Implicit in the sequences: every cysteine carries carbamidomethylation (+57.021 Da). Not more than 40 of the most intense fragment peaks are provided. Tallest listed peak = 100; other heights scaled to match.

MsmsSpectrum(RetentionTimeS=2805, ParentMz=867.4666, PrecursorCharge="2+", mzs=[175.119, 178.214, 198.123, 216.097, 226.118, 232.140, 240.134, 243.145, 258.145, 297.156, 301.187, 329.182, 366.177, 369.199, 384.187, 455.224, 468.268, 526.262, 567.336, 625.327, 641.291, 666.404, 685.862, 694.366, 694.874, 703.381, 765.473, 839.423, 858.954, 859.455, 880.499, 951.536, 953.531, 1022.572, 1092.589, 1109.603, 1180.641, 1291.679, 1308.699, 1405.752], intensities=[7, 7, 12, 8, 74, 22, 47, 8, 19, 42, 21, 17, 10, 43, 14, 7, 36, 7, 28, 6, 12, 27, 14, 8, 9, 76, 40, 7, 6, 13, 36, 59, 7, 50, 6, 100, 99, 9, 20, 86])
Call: LSGAPQASAADVVVVHGR, high, 99%
Modifications: none
Error: -2.0 ppm
Intensity explained: 91%
Bond coverage: 15 of 17
From protein: 3-ketoacyl-CoA thiolase, peroxisomal (ACAA1, P09110)
Protein's organism: Homo sapiens
Stretches of unproven order: L1-G3
What each peak is:
1109.603  y11+
1180.641  y12+
1405.752  y14+
703.381  y14++
226.118  internal PQ
951.536  y9+
1022.572  y10+
240.134  b3-H2O+
369.199  y3+
297.156  internal APQ
765.473  y7+
468.268  y4+
880.499  y8+
567.336  y5+
666.404  y6+
232.140  y2+
301.187  a4+
1308.699  y13+
258.145  b3+
329.182  b4+
384.187  internal PQAS
198.123  internal PQ-CO
1291.679  y13-NH3+
216.097  internal SGA
526.262  internal PQASAA
175.119  y1+
455.224  internal PQASA
858.954  precursor-NH3++
625.327  b7+

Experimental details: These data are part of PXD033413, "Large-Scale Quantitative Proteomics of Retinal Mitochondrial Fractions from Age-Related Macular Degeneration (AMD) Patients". Species of origin: Homo sapiens. Conditions of this sample: material: retinal pigment epithelium, organelle-enriched fraction; clinical group: no AMD (Minnesota Grading System stage 1). Proteins were cut into peptides with trypsin. The instrument used was Orbitrap Fusion Lumos.